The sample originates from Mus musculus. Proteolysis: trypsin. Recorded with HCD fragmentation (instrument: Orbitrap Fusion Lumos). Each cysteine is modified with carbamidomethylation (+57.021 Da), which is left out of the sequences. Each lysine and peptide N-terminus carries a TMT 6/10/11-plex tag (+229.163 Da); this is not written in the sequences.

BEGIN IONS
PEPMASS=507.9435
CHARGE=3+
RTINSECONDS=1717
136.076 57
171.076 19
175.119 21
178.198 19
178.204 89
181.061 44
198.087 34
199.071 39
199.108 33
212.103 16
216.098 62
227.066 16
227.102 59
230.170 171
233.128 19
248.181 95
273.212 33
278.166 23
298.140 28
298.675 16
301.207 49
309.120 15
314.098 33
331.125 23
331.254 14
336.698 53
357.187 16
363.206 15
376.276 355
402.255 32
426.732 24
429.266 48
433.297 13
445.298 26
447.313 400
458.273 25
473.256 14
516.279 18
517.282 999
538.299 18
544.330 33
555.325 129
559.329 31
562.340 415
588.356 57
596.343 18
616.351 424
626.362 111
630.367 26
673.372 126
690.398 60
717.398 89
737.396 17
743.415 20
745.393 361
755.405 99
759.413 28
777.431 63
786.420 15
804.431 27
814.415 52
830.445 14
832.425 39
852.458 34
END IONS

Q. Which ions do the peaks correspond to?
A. y1 376.28 | y2 447.31 | y3 562.34 | y4 690.40 | y5 777.43 | b1 301.21 | b2 402.26 | b3 517.28 | b4 616.35 | b5 745.39 | b6 832.43 | y3-H2O 544.33 | y4-NH3 673.37 | y4-H2O^2 336.70 | y5-H2O 759.41 | b6-H2O 814.42 | a1 273.21 | a4 588.36 | a5 717.40 | a6 804.43 | int SQ-H2O 198.09 | int SQ 216.10 | int SQD 331.13 | cleaved tag 230.17

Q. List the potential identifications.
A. ATDVESQDAK - confident

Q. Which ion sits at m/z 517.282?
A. At m/z 517.282 the ion is b3, which denotes the first 3 residues (ATD), charge 1+.

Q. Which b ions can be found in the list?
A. b1, b2, b3, b4, b5 and b6.

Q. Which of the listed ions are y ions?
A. y1, y2, y3, y4 and y5.